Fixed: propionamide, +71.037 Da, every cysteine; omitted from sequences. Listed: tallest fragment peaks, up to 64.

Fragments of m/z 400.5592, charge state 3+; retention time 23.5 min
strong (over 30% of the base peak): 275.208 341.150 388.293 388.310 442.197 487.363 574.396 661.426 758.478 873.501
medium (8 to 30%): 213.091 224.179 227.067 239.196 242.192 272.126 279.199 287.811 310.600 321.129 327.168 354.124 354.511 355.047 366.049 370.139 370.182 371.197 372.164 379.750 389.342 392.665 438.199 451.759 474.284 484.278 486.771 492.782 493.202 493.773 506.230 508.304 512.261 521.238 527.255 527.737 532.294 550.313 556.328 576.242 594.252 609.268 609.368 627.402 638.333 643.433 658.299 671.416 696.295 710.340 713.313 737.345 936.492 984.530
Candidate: TPQDPSSVLKK - almost certain
PTMs: none
Error: +0.0 ppm
Bond coverage: 7 of 10
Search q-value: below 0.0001
Precursor neutral mass: 1198.656 Da
Residues whose order the peaks leave open: T1-Q3
What each peak is:
PSS internal: 272.126
y2: 275.208
b3: 327.168
PQD internal: 341.150
PSSV internal: 371.197
y3: 388.293
PQDP internal: 438.199
b4: 442.197
PSSVL internal: 484.278
y4: 487.363
b5-H2O: 521.238
y5: 574.396
y6: 661.426
b7-NH3: 696.295
b7: 713.313
y7: 758.478
y8: 873.501
y9-NH3: 984.530

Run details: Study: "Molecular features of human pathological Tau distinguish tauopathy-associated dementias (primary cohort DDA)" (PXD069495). The sample originates from Homo sapiens. Peptides were produced with trypsin as the protease. Run on timsTOF Pro.